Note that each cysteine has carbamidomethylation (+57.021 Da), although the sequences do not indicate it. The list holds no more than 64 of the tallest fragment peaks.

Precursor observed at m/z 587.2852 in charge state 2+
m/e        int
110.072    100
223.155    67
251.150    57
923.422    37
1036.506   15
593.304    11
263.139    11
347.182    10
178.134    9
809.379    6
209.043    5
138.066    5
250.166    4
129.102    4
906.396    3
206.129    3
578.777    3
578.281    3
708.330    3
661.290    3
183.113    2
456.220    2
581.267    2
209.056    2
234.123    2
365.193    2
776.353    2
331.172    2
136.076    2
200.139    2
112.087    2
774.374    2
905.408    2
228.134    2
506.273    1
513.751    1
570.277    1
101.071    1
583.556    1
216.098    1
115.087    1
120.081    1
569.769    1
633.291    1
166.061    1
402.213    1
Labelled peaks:
263.139	y2 +PF
506.273	y4 +SR
593.304	y5 +S
708.330	y6 +D
809.379	y7 +T
923.422	y8 +N
1036.506	y9 +L
251.150	b2 +HL
365.193	b3 +N
581.267	b5 +TD
456.220	b8^2 +SSR
402.213	y3-NH3
905.408	y8-H2O
906.396	y8-NH3
347.182	b3-H2O
223.155	a2
578.281	prec-H2O^2
578.777	prec-NH3^2
200.139	int LN-CO
216.098	int NT
228.134	int LN
331.172	int SSR
110.072	imm(H)
112.087	imm(R-NH3)
120.081	imm(F)
Ranked matches:
  HLNTDSSRPF: firm
Mods: none; Formula: C50H76N16O17; Explained intensity: 86%; Backbone bonds with an ion: 7 of 9; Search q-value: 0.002; Measured neutral mass: 1172.556 Da

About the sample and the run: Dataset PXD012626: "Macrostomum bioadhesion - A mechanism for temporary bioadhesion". The material is from Macrostomum lignano. Conditions of this sample: strain: DV1; material: adhesive footprints. Peptides were generated by digestion with chymotrypsin. The peptide ions were fragmented by HCD; the mass spectrometer was Q Exactive.